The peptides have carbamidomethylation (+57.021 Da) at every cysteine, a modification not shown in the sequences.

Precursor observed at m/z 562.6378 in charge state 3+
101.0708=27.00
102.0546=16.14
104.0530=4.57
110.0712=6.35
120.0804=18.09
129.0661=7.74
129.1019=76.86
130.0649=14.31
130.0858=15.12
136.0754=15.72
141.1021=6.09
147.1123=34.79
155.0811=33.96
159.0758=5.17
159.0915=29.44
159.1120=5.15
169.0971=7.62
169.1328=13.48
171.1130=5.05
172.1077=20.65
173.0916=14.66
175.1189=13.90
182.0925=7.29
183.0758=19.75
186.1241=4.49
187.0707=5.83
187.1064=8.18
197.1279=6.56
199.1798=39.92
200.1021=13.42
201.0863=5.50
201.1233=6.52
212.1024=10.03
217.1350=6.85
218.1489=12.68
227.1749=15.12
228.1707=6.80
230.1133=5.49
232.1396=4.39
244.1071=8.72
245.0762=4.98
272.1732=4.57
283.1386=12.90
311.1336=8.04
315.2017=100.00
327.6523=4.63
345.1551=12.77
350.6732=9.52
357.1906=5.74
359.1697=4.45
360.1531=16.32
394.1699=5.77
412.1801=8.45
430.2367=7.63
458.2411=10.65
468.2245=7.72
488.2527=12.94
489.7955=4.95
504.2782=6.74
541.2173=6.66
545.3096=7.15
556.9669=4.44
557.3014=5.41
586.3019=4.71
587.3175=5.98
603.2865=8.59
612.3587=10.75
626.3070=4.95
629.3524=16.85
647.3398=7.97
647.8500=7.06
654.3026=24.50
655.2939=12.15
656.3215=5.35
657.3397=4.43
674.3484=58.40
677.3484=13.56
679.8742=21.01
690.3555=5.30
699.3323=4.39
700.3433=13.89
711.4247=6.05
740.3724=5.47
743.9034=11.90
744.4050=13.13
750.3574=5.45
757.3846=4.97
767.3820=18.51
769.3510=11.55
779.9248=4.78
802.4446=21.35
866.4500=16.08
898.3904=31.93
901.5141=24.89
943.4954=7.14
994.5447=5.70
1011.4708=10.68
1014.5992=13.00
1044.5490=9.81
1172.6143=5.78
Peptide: QAGATGWIVKPFDPAK (99%)
Molecular formula: C79H120N20O21
Bonds covered: 10 of 15
Stretches of unproven order: Q1-A2, G3-A4, G6-W7, P11-D13
Fragment matches: y3 (315.2017), y1-H2O (129.1019), y6 (674.3484), y1 (147.1123), internal-AT-H2O (155.0811), immonium W (159.0915), a1 (101.0708), y8 (901.5141), b7-H2O (654.3026), y7 (802.4446), y12++ (679.8742), a2 (172.1077), b2-NH3 (183.0758), b8-H2O (767.3820), immonium F (120.0804), y11++ (629.3524), internal-PFD (360.1531), b9-H2O (866.4500), y1-NH3 (130.0858), internal-AT (173.0916), b13-H2O++ (677.3484), b2 (200.1021), y14++ 13C (744.4050), y9 (1014.5992), internal-TGW (345.1551), y2 (218.1489), y14++ (743.9034), internal-GAT-H2O (212.1024), internal-GW (244.1071), b5-NH3 (412.1801), b4-NH3 (311.1336), internal-AG (129.0661), internal-PA (169.0971), b2-H2O (182.0925), internal-VK (228.1707), y2-NH3 (201.1233), internal-PA-CO (141.1021), internal-GWI (357.1906), b10-H2O (994.5447), internal-GAT (230.1133), precursor-NH3+++ 13C (557.3014), internal-TG (159.0758), precursor-NH3+++ (556.9669)
Likely co-fragmented peptide: IMNVIGEPVDEAGPLVTAHKR, charge 4, m/z 562.30; its peaks: y1 (175.1189), b4 (458.2411), y5 (612.3587), y6 (711.4247), b7 (757.3846)

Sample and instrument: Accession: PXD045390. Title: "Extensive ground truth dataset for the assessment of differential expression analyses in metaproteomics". The peptides come from proteins digested with trypsin. Instrument = Orbitrap Exploris 480; fragmentation = HCD.